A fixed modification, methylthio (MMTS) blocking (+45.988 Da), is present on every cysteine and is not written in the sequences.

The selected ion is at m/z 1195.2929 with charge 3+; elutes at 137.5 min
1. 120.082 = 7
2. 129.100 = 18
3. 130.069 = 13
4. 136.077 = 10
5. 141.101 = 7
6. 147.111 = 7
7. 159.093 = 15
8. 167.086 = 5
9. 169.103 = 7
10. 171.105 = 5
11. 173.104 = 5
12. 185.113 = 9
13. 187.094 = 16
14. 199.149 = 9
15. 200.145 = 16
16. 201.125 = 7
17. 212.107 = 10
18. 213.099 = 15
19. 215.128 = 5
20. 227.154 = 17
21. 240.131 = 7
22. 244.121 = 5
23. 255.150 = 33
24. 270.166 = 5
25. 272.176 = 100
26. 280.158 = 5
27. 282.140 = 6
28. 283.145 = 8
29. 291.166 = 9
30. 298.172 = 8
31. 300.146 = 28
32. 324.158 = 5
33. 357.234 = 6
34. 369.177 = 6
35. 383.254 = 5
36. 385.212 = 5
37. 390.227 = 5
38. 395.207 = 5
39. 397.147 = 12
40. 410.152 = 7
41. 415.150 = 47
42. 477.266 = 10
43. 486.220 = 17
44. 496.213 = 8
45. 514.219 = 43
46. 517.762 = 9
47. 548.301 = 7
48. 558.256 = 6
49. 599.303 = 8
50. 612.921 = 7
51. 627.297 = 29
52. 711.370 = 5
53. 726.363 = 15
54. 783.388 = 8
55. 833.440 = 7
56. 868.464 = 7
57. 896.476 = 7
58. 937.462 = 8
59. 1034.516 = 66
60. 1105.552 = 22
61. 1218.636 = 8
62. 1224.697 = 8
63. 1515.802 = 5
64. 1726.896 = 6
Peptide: WIPDSDVIVGIIEEKYPNPSLIAPPEYASVGSK (90%)
Elemental formula: C166H255N37O51 | Matched intensity: 39% | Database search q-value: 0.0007 | Taxon: Solanum tuberosum
Fragment matches:
136.08 immonium Y
147.11 y(1)
159.09 immonium W
272.18 a(2)
291.17 y(3)
324.16 internal-PPE
477.27 y(5)
517.76 y(10)^2+
548.30 y(6)
558.26 internal-PPEYA
627.30 internal-PDSDVI
711.37 y(7)
937.46 y(9)
1034.52 y(10)
1105.55 y(11)
1218.64 y(12)
1515.80 y(15)
1726.90 y(17)

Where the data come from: Derived from Solanum tuberosum. Sample conditions: material: tuber tissue. Peptides were generated by digestion with trypsin. Recorded on Q Exactive.